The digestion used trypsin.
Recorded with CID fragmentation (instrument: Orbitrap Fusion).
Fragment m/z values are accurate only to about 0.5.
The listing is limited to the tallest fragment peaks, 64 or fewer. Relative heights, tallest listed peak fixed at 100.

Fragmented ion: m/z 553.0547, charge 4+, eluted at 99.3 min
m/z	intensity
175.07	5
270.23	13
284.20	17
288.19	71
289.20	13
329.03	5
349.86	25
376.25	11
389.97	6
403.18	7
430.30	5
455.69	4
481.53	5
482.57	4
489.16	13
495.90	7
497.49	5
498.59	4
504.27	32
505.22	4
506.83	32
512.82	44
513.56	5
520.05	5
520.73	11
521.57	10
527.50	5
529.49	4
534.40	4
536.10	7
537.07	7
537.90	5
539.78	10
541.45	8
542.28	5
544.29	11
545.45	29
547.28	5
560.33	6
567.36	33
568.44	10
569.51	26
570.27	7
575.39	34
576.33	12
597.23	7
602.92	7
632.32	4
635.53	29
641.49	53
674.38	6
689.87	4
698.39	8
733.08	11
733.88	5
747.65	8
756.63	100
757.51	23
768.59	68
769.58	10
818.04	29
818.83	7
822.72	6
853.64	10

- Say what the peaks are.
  [(175.07, "y1 +R"), (288.19, "y2 +L"), (403.18, "y3 +D"), (504.27, "y4 +T"), (575.39, "y5 +A"), (674.38, "y6 +V"), (756.63, "y14++"), (430.30, "b2 +(tmt)-IS"), (567.36, "b3 +H"), (284.20, "b3++"), (698.39, "b4 +M"), (349.86, "b4++"), (733.08, "b11++"), (489.16, "b11+++"), (768.59, "b12++ +A"), (512.82, "b12+++"), (818.04, "b13++ +V"), (853.64, "b14++ +A"), (569.51, "b14+++"), (641.49, "b16+++ +TD"), (270.23, "y2-H2O"), (747.65, "y14-H2O++"), (505.22, "y4 iso1"), (576.33, "y5 iso1")]

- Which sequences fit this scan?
  (tmt)-ISHMPSRPELSAVATDLR - confident

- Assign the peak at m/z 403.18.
  The ion y3 gives the peak at m/z 403.18; it corresponds to the last 3 residues (DLR), charge 1+.

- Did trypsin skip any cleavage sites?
  No.

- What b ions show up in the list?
  b2, b3, b4, b11, b12, b13, b14 and b16.